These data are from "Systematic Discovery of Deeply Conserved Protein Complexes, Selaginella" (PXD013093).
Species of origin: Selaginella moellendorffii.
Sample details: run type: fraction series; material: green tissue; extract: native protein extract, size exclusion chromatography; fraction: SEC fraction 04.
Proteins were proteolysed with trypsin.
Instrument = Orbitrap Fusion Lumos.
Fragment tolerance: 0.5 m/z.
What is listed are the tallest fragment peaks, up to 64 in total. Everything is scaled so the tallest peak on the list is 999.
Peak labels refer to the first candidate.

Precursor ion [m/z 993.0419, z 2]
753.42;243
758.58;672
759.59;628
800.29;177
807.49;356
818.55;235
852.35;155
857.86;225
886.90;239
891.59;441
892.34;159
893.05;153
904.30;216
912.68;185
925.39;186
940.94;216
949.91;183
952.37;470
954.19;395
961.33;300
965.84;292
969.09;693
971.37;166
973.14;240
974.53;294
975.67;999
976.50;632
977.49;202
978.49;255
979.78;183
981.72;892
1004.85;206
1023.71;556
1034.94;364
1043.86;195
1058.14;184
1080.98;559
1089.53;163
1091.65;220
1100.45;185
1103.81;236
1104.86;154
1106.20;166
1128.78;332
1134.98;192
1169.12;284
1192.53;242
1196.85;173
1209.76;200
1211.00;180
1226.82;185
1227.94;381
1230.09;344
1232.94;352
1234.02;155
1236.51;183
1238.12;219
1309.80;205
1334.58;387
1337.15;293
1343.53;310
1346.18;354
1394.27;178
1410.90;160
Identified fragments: y6+ = 758.58 | y7+ +V = 857.86 | y8+ +F = 1004.85 | y9+ +V = 1103.81 | y10+ +E = 1232.94 | y11+ +L = 1346.18 | b8+ = 753.42 | b10+ +EV = 981.72 | b11+ +F = 1128.78 | b12+ +V = 1227.94 | b12-H2O+ = 1209.76 | y9+ M+1 = 1104.86 | y10+ M+1 = 1234.02
Best match: EVSGPGLLEVFVPQWVTK
Reliability: good, 90%
Elemental formula: C94H145N21O26; Calculated monoisotopic mass: 1984.0670 Da; Backbone bonds with an ion: 6 of 17; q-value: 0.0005; Measured neutral mass: 1984.069 Da; Residues whose order the peaks leave open: E1-L7, P13-K18